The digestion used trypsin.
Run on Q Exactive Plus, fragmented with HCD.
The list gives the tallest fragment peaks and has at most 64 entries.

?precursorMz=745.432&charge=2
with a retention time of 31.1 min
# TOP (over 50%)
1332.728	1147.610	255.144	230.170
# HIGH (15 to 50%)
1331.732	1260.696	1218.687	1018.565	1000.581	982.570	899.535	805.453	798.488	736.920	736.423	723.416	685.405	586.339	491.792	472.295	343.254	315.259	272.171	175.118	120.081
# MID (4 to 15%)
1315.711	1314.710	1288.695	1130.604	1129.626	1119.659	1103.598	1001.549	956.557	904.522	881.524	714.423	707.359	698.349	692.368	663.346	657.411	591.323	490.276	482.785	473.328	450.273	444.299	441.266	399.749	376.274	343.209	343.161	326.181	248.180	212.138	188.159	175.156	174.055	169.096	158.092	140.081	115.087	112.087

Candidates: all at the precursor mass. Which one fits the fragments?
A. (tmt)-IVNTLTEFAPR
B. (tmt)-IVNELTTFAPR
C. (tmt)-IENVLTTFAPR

Answer: C

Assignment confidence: very high
Labelled peaks:
175.118	y1
272.171	y2
343.209	y3
490.276	y4
591.323	y5
692.368	y6
805.453	y7
904.522	y8
1018.565	y9
1147.610	y10
343.254	b1
472.295	b2
586.339	b3
685.405	b4
798.488	b5
899.535	b6
1000.581	b7
1218.687	b9
158.092	y1-NH3
255.144	y2-NH3
326.181	y3-NH3
881.524	b6-H2O
982.570	b7-H2O
315.259	a1
444.299	a2
657.411	a4
736.423	parent-H2O²⁺
736.920	parent-NH3²⁺
169.096	int AP
343.161	int ENV
112.087	imm. R-NH3
120.081	imm. F
230.170	cleaved tag